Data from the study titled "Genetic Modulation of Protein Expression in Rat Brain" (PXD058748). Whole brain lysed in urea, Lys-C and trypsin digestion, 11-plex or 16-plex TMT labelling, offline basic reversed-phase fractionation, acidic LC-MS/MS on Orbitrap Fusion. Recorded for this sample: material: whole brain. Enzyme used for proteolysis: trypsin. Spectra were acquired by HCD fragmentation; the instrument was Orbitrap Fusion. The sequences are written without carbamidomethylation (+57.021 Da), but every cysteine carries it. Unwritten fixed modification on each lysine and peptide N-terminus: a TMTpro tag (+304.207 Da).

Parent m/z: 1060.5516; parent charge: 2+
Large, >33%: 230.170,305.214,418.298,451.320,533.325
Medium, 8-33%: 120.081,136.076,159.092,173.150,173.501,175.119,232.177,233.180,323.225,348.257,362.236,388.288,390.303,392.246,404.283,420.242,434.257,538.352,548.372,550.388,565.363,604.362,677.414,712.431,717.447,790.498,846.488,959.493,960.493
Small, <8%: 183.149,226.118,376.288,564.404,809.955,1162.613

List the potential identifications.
{"LDALEWESCFNK": "99%"}

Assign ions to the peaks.
120.081 imm F
159.092 imm W
305.214 tag ion
390.303 a1
418.298 b1
451.320 y1
533.325 b2
565.363 y2
604.362 b3
712.431 y3
717.447 b4
846.488 b5
959.493 y5
960.493 y5 isotope

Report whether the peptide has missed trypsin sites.
There are none.